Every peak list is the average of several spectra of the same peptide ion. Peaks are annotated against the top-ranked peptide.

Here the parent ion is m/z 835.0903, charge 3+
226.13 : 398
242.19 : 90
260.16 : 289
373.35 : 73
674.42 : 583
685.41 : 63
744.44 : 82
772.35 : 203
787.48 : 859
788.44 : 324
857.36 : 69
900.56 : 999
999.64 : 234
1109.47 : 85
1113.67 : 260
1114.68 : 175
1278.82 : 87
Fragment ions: 260.16 [y2], 373.35 [y3], 674.42 [y6], 787.48 [y7], 900.56 [y8], 999.64 [y9], 1113.67 [y10], 242.19 [y2-H2O], 226.13 [b3-H2O], 788.44 [y7 13C], 1114.68 [y10 13C]
Best match: GSVAIDDEGTPGQYNVLIEN(+0.98)GILK
Match probability: 90%
Modified residues: deamidation on N20
Chemical formula: C109H175N27O40
Cleavages seen: 7 of 23
From protein: Metalloprotease TldD (tldD, P0AGG8)
Protein positions: 307-330
Species: Escherichia coli
Order taken from the database: G1-Y14, E19-G21, L23-K24

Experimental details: Taxonomy: Escherichia coli. Ions fragmented via HCD. Fragment tolerance: 0.5 m/z.